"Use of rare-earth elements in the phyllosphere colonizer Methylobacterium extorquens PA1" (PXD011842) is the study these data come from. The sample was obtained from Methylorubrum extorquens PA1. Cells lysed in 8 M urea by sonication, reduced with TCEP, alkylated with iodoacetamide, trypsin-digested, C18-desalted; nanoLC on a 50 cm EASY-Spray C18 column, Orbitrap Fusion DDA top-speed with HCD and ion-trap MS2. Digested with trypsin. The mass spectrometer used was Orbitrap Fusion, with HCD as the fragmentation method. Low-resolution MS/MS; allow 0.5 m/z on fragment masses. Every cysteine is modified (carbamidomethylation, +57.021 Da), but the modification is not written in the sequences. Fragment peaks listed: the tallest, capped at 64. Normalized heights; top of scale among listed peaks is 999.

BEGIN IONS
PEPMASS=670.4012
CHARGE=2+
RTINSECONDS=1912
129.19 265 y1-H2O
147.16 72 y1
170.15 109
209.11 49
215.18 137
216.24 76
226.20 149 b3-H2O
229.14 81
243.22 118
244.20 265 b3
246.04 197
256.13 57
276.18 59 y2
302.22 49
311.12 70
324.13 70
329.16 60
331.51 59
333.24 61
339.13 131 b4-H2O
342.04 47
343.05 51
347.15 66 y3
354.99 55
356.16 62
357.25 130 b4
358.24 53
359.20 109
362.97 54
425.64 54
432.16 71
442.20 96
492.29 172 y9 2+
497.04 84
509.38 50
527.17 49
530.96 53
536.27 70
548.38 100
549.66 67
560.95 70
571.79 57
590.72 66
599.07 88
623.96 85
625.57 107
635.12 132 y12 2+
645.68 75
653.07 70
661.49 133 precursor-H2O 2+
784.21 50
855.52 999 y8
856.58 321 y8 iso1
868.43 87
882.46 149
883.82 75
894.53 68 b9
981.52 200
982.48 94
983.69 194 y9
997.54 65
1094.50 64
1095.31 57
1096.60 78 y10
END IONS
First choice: AATLKPIAQVAEK
Estimated confidence: 99%
Competing matches: none
Chemical formula: C60H106N16O18; Calculated monoisotopic mass: 1338.7871 Da; Mass error: +0.6 ppm; Matched intensity: 46%; Backbone bonds with an ion: 8 of 12; Protein: Formate--tetrahydrofolate ligase (fhs, A9VZT0); Precursor neutral mass: 1338.788 Da; Stretches of unproven order: A2-T3, P6-Q9